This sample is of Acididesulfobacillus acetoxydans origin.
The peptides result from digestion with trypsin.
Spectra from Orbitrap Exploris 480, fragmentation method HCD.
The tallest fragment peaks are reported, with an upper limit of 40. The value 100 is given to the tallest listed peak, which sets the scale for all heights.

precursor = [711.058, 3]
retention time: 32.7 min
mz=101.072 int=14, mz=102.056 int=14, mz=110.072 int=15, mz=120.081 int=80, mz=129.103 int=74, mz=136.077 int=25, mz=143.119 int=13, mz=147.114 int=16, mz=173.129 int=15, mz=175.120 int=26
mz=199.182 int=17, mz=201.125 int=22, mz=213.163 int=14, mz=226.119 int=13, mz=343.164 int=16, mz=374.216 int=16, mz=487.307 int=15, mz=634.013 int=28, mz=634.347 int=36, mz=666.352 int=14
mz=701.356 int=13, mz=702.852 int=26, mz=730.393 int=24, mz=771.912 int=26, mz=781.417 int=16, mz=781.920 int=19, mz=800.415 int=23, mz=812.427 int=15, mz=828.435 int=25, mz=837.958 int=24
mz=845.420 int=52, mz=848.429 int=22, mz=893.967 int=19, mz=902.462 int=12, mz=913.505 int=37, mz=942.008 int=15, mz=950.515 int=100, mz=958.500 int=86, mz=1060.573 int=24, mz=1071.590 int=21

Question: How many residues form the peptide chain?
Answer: 19 residues long.

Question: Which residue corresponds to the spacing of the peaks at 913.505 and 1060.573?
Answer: Gap 147.068: phenylalanine (F), residue mass 147.068.

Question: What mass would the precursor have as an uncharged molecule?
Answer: 2130.152 Da, calculated as (m/z − 1.00728) × 3.

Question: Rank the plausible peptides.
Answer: LVKEDSAGLFIIDNELAQR, 0.99

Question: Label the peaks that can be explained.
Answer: 101.07 Imm-Q | 102.06 Imm-E | 120.08 Imm-F | 175.12 y1 | 213.16 b2 | 343.16 IDN internal | 374.22 y3 | 487.31 y4 | 730.39 y6 | 800.42 b8 | 845.42 y7 | 913.51 b9 | 958.50 y8 | 1060.57 b10 | 1071.59 y9

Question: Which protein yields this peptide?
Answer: Ferritin (DEACI_0081, A0A8S0W638), residues 143 to 161.

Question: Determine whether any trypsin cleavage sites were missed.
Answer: n = 1; after K3.

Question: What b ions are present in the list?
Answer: b2, b8, b9 and b10.

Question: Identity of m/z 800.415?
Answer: The peak at m/z 800.415 is the ion b8, which here means the first 8 residues (LVKEDSAG), charge 1+.